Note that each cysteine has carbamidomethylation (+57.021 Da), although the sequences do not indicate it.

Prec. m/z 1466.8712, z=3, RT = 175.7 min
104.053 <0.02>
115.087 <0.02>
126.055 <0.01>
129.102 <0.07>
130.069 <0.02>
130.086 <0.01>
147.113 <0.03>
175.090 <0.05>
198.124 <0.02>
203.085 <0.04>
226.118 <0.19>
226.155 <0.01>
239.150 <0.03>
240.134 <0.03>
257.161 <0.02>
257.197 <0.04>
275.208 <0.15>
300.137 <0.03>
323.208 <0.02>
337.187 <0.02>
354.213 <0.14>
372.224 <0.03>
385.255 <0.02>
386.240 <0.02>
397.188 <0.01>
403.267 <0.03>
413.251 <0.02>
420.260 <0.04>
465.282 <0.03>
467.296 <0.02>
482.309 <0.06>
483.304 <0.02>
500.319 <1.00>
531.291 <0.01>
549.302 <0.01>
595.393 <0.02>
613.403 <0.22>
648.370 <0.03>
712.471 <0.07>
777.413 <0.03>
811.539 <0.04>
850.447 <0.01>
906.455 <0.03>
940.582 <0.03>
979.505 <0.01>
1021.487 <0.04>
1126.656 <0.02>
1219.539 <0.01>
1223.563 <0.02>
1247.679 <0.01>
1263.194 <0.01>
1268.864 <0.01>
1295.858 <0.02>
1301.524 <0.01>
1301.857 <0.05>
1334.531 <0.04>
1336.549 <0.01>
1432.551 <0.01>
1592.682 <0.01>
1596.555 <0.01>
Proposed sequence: MAPPPKEVEEDS[Phospho]EDEEM[Oxidation]S[Phospho]EDEEDDS[Phospho]S[Phospho]GEEVVIPQKK
Confidence: 0.75
Alternatives: none close
Observed mass: 4397.592 Da
Ion assignments:
- 147.113: y1
- 275.208: y2
- 403.267: y3
- 500.319: y4
- 613.403: y5
- 712.471: y6
- 811.539: y7
- 940.582: y8
- 1126.656: y10
- 203.085: b2
- 300.137: b3
- 397.188: b4
- 850.447: b8
- 1223.563: b11
- 129.102: y1-H2O
- 130.086: y1-NH3
- 257.197: y2-H2O
- 385.255: y3-H2O
- 386.240: y3-NH3
- 482.309: y4-H2O
- 175.090: a2
- 198.124: int PQ-CO
- 226.118: int PQ
- 226.155: int PK
- 257.161: int QK
- 323.208: int PPK
- 354.213: int PQK
- 420.260: int PPPK
- 467.296: int IPQK
- 549.302: int PPPKE
- 648.370: int PPPKEV
- 104.053: Imm-M

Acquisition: The sample was obtained from Homo sapiens. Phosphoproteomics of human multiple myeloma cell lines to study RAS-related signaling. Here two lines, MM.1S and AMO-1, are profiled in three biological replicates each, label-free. Conditions of this sample: health: multiple myeloma; strain: AMO-1; extract: phosphopeptide enrichment (Fe3+-IMAC). The proteins underwent trypsin digestion. Spectra were recorded on Q Exactive Plus using HCD fragmentation.